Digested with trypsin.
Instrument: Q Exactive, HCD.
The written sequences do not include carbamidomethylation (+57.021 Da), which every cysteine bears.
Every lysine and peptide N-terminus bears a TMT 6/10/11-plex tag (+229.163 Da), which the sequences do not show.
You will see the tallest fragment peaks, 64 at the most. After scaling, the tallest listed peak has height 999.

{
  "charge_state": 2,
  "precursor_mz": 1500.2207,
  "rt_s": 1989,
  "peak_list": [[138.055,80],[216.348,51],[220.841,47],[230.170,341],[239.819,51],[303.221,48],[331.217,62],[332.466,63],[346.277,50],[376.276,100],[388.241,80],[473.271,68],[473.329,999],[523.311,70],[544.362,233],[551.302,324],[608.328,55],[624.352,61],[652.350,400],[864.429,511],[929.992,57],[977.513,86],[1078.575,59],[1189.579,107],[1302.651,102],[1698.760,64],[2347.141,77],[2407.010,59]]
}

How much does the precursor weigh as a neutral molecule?
Subtract 1.00728 from the m/z and multiply the result by 2: 2998.427 Da.

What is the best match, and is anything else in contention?
TGYTPDITGTSCVDLNECNQAPK
Probability: 99%

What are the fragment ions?
230.170 -> tag ion, 303.221 -> a1, 331.217 -> b1, 376.276 -> y1, 388.241 -> b2, 473.329 -> y2, 523.311 -> a3, 544.362 -> y3, 551.302 -> b3, 624.352 -> a4, 652.350 -> b4, 864.429 -> b6, 977.513 -> b7, 1078.575 -> b8, 1189.579 -> y8, 1302.651 -> y9

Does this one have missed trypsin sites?
No.

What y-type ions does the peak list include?
y1, y2, y3, y8 and y9.